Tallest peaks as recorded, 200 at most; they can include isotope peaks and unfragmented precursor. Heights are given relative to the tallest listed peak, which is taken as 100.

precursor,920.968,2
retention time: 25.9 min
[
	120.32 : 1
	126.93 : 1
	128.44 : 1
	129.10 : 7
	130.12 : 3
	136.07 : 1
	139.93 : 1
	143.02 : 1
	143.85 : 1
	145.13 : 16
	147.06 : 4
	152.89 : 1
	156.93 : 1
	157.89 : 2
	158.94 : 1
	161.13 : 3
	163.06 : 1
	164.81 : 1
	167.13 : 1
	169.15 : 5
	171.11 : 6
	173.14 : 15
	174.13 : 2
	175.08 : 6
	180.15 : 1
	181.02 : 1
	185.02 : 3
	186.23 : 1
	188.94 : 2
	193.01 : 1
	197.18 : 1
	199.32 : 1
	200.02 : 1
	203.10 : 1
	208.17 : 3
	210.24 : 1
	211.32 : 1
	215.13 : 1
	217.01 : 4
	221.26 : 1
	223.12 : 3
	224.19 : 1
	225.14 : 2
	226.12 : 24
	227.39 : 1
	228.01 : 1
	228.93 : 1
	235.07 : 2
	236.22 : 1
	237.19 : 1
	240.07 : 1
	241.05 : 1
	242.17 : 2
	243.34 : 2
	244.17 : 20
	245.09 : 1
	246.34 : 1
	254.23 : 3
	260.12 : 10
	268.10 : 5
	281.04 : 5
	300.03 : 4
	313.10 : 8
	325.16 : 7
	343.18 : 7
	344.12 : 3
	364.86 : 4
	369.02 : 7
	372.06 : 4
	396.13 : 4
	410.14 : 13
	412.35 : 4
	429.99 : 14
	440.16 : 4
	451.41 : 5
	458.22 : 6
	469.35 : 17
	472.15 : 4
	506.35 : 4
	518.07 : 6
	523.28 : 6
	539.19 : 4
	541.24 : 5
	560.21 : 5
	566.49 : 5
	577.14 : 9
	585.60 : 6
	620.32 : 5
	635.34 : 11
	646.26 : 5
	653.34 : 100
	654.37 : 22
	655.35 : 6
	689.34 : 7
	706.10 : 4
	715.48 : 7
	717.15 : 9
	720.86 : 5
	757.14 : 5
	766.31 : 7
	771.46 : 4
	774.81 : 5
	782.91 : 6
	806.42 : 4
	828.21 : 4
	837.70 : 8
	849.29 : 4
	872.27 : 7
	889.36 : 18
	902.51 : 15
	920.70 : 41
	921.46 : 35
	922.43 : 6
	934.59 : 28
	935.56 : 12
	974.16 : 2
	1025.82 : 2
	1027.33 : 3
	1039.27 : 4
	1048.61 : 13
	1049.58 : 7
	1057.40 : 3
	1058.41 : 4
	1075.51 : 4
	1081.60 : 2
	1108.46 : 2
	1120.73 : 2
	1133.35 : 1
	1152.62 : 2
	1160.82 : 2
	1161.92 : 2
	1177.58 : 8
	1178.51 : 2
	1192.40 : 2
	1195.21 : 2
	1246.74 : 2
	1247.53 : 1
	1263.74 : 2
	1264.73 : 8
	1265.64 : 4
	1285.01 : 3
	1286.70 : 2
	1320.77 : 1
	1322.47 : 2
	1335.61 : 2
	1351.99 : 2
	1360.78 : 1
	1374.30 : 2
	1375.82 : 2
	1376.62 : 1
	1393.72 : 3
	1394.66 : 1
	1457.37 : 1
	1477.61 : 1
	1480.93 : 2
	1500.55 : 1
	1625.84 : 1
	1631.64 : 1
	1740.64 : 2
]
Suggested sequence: TASTSESENPAIPSPKPK
Reliability: very high
Alternatives: none close
Chemical formula: C78H129N21O30 | Share of listed intensity explained: 46% | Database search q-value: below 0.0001 | Protein: Catalase-peroxidase 2 (katG2, A0QXX7) | Residues the ladder does not order: T1-A2, T4-S5, P13-S14, P15-K16
Explained peaks: 147.06 y1, 244.17 y2, 469.35 y4, 653.34 y6, 837.70 y8, 934.59 y9, 1048.61 y10, 1177.58 y11, 1264.73 y12, 1393.72 y13, 173.14 b2, 260.12 b3, 577.14 b6, 1075.51 b11, 129.10 y1-H2O, 226.12 y2-H2O, 635.34 y6-H2O, 1246.74 y12-H2O, 343.18 b4-H2O, 646.26 b7-H2O, 889.36 b9-H2O, 1057.40 b11-H2O, 1058.41 b11-NH3, 145.13 a2, 654.37 y6 isotope, 935.56 y9 isotope, 1049.58 y10 isotope, 1178.51 y11 isotope, 1265.64 y12 isotope, 1394.66 y13 isotope

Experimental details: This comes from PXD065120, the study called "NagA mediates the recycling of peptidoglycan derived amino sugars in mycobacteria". Sample from Mycolicibacterium smegmatis. The digestion used trypsin. Data acquired on Orbitrap Fusion. Low-resolution MS/MS; allow 0.5 m/z on fragment masses.